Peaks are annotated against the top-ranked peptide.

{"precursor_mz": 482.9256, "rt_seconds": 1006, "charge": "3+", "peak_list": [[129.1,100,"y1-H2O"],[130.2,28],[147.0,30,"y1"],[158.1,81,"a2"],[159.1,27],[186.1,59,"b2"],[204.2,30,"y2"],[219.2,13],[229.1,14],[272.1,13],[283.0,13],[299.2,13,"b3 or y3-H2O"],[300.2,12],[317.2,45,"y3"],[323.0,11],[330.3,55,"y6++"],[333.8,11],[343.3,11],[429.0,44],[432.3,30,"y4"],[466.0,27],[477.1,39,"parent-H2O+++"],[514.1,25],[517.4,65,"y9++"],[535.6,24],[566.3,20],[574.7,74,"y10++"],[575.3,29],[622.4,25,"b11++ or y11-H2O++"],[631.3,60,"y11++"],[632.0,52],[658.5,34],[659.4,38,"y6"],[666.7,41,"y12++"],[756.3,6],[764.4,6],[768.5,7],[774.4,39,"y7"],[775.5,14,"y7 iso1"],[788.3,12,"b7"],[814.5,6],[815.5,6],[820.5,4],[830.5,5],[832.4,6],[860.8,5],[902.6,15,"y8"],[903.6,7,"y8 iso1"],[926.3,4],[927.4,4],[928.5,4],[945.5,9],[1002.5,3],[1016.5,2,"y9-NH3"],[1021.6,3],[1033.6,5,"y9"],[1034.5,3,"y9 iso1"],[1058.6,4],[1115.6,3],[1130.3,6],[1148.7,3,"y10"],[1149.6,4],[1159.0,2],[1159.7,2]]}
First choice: NAIN(+0.98)MKDVKDLGK - 98%
Calculated monoisotopic mass: 1445.7548 Da
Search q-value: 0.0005
Species: Mus musculus
Measured neutral mass: 1445.755 Da

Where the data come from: The sample was taken from Mus musculus. Sample details: strain: Swiss; material: brain synaptic membrane fraction; time: postnatal day 15; extract: co-immunoprecipitation, on-bead tryptic digest. The protease here was trypsin. The fragmentation method was HCD, and the measurements were made on Orbitrap Fusion. Fragments were measured at unit resolution, so match them within 0.5 m/z.